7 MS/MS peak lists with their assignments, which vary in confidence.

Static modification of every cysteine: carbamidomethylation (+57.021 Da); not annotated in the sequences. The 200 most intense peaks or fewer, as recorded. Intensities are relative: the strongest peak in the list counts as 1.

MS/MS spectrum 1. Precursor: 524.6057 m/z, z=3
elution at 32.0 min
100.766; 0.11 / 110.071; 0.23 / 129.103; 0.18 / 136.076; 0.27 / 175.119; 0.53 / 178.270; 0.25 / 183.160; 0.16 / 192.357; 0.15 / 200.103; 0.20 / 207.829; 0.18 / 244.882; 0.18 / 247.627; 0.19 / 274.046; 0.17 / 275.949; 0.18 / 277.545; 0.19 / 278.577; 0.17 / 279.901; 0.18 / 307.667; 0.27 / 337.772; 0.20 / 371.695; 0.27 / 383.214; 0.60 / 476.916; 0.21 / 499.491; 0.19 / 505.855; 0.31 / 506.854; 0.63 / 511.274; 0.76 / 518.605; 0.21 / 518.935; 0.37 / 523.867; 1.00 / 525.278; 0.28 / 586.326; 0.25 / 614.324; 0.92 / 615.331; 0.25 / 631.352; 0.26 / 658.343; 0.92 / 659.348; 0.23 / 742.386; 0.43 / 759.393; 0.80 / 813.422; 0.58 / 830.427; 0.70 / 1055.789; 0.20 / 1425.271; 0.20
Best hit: GRLESAQATFQAHR [99%]
Monoisotopic mass: 1570.7964 Da
Error: -0.7 ppm
Share of listed intensity explained: 58%
Bond coverage: 7 of 13
From protein: Arfaptin-2 (ARFIP2, P53365)
Location: 256-269
Measured neutral mass: 1570.795 Da
Fragment matches: 110.071 [immonium H] | 175.119 [y1] | 200.103 [AQ internal] | 247.627 [y4-NH3^2] | 307.667 [b6^2] | 371.695 [b7^2] | 383.214 [y3] | 511.274 [y4] | 518.605 [parent-H2O^3] | 518.935 [parent-NH3^3] | 614.324 [b6] | 615.331 [b6 iso1] | 658.343 [y5] | 659.348 [y5 iso1] | 742.386 [b7] | 759.393 [y6] | 813.422 [b8] | 830.427 [y7]

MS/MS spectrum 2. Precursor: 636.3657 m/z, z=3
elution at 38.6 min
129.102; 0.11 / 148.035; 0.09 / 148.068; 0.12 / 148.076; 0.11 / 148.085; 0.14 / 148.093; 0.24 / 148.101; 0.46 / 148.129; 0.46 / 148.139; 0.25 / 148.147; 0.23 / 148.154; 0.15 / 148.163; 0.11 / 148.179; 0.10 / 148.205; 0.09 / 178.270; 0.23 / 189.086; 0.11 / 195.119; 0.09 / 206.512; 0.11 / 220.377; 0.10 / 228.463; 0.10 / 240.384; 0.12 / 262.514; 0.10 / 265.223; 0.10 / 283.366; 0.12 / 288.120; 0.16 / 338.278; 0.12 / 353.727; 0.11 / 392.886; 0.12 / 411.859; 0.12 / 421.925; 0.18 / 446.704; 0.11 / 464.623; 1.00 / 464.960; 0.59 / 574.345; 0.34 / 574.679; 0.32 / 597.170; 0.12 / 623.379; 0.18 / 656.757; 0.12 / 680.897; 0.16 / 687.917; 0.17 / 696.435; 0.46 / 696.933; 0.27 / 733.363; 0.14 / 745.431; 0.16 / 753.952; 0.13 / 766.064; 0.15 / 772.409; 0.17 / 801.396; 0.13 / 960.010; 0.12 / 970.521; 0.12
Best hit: ADTLDPALLRPGRLDRK [90%]
Monoisotopic mass: 1906.0748 Da
Error: +0.2 ppm
Share of listed intensity explained: 22%
Bond coverage: 5 of 16
From protein: 26S proteasome regulatory subunit 6B (PSMC4, P43686)
Location: 314-330
Measured neutral mass: 1906.075 Da
Fragment matches: 129.102 [y1-H2O] | 288.120 [b3] | 574.345 [y15^3] | 574.679 [y15^3 iso1] | 687.917 [y12-NH3^2] | 696.435 [y12^2] | 696.933 [y12^2 iso1] | 745.431 [b14^2] | 753.952 [y13^2]

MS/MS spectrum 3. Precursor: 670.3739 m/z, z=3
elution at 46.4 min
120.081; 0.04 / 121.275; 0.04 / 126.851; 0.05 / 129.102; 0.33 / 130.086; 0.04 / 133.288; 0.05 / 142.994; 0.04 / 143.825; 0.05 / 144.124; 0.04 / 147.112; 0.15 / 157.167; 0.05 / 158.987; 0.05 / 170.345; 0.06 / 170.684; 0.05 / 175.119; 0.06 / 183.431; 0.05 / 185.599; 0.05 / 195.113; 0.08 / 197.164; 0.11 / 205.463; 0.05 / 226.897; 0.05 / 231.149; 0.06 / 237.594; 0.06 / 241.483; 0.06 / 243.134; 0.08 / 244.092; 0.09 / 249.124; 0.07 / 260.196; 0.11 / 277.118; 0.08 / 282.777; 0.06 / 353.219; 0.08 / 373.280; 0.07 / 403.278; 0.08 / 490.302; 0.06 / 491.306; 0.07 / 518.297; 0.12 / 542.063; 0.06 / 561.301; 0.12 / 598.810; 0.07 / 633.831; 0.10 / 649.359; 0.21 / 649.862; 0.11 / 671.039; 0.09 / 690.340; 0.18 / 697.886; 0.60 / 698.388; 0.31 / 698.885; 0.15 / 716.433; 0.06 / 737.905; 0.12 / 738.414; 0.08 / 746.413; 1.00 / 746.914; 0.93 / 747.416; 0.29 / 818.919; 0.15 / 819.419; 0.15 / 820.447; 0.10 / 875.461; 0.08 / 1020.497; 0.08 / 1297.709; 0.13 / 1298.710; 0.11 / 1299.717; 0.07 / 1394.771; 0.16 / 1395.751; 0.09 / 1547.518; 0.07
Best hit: KIEFPPPNEEARLDILK [90%]
Monoisotopic mass: 2008.0993 Da
Error: +0.3 ppm
Share of listed intensity explained: 72%
Bond coverage: 6 of 16
From protein: 26S proteasome regulatory subunit 8 (PSMC5, P62195)
Location: 314-330
Measured neutral mass: 2008.100 Da
Fragment matches: 120.081 [immonium F] | 129.102 [y1-H2O] | 130.086 [y1-NH3] | 147.112 [y1] | 195.113 [PP internal] | 243.134 [IE internal] | 244.092 [NE internal] | 249.124 [EF-CO internal] | 260.196 [y2] | 277.118 [EF internal] | 353.219 [b3-H2O] | 373.280 [y3] | 490.302 [a4] | 518.297 [b4] | 649.359 [y11^2] | 649.862 [y11^2 iso1] | 697.886 [y12^2] | 698.388 [y12^2 iso1] | 698.885 [y12^2 iso2] | 737.905 [y13-NH3^2] | 746.413 [y13^2] | 746.914 [y13^2 iso1] | 747.416 [y13^2 iso2] | 818.919 [b14^2] | 819.419 [b14^2 iso1] | 875.461 [b15^2] | 1297.709 [y11] | 1298.710 [y11 iso1] | 1299.717 [y11 iso2] | 1394.771 [y12]

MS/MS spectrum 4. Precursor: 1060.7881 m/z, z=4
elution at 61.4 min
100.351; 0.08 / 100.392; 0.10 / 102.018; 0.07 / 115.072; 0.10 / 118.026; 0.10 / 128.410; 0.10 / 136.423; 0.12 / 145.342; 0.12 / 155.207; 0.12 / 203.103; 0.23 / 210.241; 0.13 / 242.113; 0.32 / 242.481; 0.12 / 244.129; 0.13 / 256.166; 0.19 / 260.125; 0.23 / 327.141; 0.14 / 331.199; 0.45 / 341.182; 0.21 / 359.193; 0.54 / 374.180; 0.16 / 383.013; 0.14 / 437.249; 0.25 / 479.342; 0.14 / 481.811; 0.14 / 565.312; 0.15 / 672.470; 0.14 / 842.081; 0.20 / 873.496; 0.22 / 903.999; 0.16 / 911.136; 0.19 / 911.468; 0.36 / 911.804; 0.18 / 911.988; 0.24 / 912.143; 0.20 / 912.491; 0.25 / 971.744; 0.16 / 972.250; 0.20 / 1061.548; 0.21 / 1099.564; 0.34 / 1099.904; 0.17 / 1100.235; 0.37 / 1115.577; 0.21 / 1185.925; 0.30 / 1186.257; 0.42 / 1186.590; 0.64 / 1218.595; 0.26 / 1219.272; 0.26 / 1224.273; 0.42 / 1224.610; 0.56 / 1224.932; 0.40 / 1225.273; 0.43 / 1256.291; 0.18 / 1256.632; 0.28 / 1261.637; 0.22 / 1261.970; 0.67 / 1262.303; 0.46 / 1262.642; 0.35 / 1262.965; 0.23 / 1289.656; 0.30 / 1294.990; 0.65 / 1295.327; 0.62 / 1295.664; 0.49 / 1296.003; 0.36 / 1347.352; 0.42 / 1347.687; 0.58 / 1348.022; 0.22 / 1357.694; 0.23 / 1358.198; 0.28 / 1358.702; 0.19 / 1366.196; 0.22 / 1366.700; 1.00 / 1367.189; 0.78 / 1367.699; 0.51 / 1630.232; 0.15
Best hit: TTGVVLDSGDGVTHAVPIYEGFAMPHSIMRIDIAGRDVSR [60%]
Measured neutral mass: 4239.123 Da
Fragment matches: 203.103 [b2] | 242.113 [b3-H2O] | 256.166 [GVV internal] | 260.125 [b3] | 331.199 [a4] | 341.182 [b4-H2O] | 359.193 [b4] | 437.249 [y8^2] | 873.496 [y8] | 911.136 [y24^3] | 911.468 [y24^3 iso1] | 911.804 [y24^3 iso2] | 911.988 [y16^2] | 912.143 [y24^3 iso3] | 912.491 [y16^2 iso1] | 1261.637 [y35^3] | 1261.970 [y35^3 iso1] | 1262.303 [y35^3 iso2] | 1262.642 [y35^3 iso3] | 1357.694 [y24-NH3^2] | 1358.198 [y24-NH3^2 iso1] | 1358.702 [y24-NH3^2 iso2] | 1366.196 [y24^2]

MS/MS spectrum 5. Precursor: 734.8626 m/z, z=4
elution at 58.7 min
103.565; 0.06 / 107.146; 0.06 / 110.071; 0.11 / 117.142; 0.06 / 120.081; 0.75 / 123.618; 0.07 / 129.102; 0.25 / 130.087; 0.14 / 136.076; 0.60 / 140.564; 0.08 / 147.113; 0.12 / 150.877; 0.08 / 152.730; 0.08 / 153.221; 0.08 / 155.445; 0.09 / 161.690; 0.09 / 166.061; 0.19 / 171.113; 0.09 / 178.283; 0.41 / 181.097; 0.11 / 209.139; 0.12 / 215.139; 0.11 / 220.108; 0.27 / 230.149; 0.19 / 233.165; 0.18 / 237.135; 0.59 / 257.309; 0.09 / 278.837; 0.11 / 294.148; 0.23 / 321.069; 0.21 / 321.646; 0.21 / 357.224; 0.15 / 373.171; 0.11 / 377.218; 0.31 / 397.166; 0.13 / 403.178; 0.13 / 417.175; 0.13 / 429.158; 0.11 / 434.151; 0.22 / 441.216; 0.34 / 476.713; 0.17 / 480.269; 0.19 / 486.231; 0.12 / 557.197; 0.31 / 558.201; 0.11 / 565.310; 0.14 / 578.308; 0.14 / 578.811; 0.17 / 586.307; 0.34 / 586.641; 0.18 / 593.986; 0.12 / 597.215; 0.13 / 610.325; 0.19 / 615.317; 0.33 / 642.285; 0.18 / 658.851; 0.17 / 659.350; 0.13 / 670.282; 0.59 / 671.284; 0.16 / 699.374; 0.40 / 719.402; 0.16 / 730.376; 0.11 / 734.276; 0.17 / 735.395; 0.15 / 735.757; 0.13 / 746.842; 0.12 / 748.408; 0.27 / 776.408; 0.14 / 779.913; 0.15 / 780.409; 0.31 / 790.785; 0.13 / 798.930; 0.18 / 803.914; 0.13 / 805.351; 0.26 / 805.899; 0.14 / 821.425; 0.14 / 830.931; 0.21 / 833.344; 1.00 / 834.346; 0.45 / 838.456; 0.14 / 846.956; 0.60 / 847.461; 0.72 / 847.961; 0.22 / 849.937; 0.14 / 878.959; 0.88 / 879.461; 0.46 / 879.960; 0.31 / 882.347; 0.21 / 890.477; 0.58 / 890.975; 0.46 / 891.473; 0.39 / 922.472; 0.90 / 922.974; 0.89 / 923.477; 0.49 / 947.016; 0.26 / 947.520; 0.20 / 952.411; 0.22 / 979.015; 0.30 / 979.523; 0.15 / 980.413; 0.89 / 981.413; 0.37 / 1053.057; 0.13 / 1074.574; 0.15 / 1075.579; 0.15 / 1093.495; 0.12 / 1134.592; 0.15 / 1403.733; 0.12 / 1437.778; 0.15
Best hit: VHCCLYFISPTGHSLRPLDLEFM(+15.99)K [99%]
Monoisotopic mass: 2935.4183 Da
Error: +1.0 ppm
Share of listed intensity explained: 67%
Bond coverage: 12 of 23
From protein: Neuronal-specific septin-3 (SEPTIN3, Q9UH03)
Location: 171-194
Measured neutral mass: 2935.421 Da
Fragment matches: 110.071 [immonium H] | 120.081 [immonium F] | 129.102 [y1-H2O] | 130.087 [y1-NH3] | 136.076 [immonium Y] | 147.113 [y1] | 209.139 [a2] | 230.149 [y2-CH4SO] | 237.135 [b2] | 294.148 [y2] | 321.069 [CC internal] | 357.224 [SLR internal] | 377.218 [y3-CH4SO] | 397.166 [b3] | 417.175 [b6^2] | 434.151 [CCL internal] | 441.216 [y3] | 557.197 [b4] | 558.201 [b4 iso1] | 586.307 [y15^3] | 586.641 [y15^3 iso1] | 597.215 [CCLY internal] | 615.317 [y16^3] | 642.285 [a5] | 670.282 [b5] | 671.284 [b5 iso1] | 779.913 [y13^2] | 805.351 [a6] | 821.425 [y14-H2O^2] | 833.344 [b6] | 834.346 [b6 iso1] | 846.956 [y15-CH4SO^2] | 847.461 [y7-CH4SO] | 878.959 [y15^2] | 879.461 [y15^2 iso1] | 879.960 [y15^2 iso2] | 890.477 [y16-CH4SO^2] | 890.975 [y16-CH4SO^2 iso1] | 891.473 [y16-CH4SO^2 iso2] | 922.472 [y16^2] | 922.974 [y16^2 iso1] | 923.477 [y16^2 iso2] | 947.016 [y17-CH4SO^2] | 947.520 [y17-CH4SO^2 iso1] | 979.015 [y17^2] | 979.523 [y17^2 iso1] | 980.413 [b7] | 981.413 [b7 iso1] | 1093.495 [b8] | 1437.778 [y12-CH4SO]

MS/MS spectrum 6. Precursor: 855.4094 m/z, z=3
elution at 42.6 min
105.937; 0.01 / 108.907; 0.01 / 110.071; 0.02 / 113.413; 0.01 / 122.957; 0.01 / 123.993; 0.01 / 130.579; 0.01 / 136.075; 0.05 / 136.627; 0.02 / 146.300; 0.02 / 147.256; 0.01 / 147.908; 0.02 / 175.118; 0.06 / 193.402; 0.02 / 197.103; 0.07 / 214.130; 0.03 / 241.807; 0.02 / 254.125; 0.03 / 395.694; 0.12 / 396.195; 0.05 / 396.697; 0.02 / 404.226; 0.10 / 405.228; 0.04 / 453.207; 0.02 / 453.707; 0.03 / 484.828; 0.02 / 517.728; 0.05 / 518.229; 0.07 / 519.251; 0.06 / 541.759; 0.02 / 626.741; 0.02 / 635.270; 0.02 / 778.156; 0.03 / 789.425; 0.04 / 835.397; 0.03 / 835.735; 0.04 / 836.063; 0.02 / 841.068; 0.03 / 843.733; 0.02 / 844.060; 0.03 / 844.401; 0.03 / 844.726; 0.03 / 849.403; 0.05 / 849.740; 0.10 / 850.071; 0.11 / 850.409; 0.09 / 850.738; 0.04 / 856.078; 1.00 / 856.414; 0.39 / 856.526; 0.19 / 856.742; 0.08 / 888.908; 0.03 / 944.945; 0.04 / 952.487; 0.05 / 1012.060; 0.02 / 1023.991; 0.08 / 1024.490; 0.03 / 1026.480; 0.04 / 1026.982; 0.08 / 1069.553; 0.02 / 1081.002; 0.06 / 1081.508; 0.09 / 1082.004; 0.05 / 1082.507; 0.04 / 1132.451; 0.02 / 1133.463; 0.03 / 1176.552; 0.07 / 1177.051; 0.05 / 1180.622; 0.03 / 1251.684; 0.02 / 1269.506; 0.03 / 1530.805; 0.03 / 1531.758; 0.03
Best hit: GRGLEYLYLNVHDEDRDDQTR [99%]
Monoisotopic mass: 2563.2051 Da
Error: +0.5 ppm
Share of listed intensity explained: 39%
Bond coverage: 11 of 20
From protein: Cytoplasmic dynein 1 light intermediate chain 1 (DYNC1LI1, Q9Y6G9)
Location: 96-116
Measured neutral mass: 2563.206 Da
Fragment matches: 110.071 [immonium H] | 136.075 [immonium Y] | 175.118 [y1] | 197.103 [b2-NH3] | 214.130 [b2] | 254.125 [b3-NH3] | 395.694 [y6^2] | 396.195 [y6^2 iso1] | 396.697 [y6^2 iso2] | 404.226 [y3] | 405.228 [y3 iso1] | 453.207 [y7^2] | 453.707 [y7^2 iso1] | 517.728 [y8^2] | 519.251 [y4] | 789.425 [b7] | 849.403 [parent-H2O^3] | 849.740 [parent-NH3^3] | 850.071 [parent-NH3^3 iso1] | 850.409 [parent-NH3^3 iso2] | 850.738 [parent-NH3^3 iso3] | 944.945 [y15^2] | 952.487 [b8] | 1026.480 [y16^2] | 1026.982 [y16^2 iso1] | 1081.002 [b18^2] | 1081.508 [b18^2 iso1] | 1082.004 [b18^2 iso2] | 1082.507 [b18^2 iso3] | 1132.451 [y9-NH3] | 1133.463 [y9-NH3 iso1] | 1269.506 [y10-NH3]

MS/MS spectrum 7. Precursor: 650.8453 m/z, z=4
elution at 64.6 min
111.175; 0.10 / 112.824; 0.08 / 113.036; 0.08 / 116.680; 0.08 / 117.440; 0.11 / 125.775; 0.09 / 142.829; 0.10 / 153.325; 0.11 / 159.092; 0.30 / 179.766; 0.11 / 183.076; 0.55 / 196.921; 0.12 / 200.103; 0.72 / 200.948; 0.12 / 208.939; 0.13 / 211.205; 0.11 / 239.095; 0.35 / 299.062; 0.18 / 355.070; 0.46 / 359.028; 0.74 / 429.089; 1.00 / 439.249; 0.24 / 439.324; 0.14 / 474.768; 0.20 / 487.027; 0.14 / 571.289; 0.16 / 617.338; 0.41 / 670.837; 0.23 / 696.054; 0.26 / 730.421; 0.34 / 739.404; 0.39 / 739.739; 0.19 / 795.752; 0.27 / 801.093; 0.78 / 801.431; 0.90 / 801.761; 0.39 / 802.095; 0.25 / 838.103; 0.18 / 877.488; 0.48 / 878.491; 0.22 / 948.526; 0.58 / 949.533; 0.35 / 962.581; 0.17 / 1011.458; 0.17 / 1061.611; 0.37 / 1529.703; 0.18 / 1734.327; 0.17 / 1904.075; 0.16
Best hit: AQWEVERAELQAQIAFLQGERK [90%]
Monoisotopic mass: 2599.3507 Da
Error: +0.5 ppm
Share of listed intensity explained: 54%
Bond coverage: 8 of 21
From protein: Striatin (STRN, O43815)
Location: 68-89
Measured neutral mass: 2599.352 Da
Fragment matches: 159.092 [immonium W] | 183.076 [b2-NH3] | 200.103 [b2] | 439.249 [y7^2] | 474.768 [y8^2] | 617.338 [y5] | 670.837 [b11^2] | 696.054 [y18^3] | 730.421 [y6] | 801.093 [y20^3] | 801.431 [y20^3 iso1] | 801.761 [y20^3 iso2] | 802.095 [y20^3 iso3] | 877.488 [y7] | 878.491 [y7 iso1] | 948.526 [y8] | 949.533 [y8 iso1] | 1061.611 [y9]

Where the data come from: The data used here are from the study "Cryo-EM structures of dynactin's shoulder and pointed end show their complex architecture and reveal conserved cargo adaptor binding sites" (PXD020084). The sample comes from Homo sapiens. Purified dynactin crosslinked with BS3, acetone precipitated, reduced, alkylated, Lys-C/trypsin digested; crosslinks enriched by SCX or peptide SEC fractionation; nanoLC on 50 cm EASY-Spray column, Orbitrap Fusion Lumos data-dependent acquisition. The digest was prepared with trypsin. Run on Orbitrap Fusion Lumos.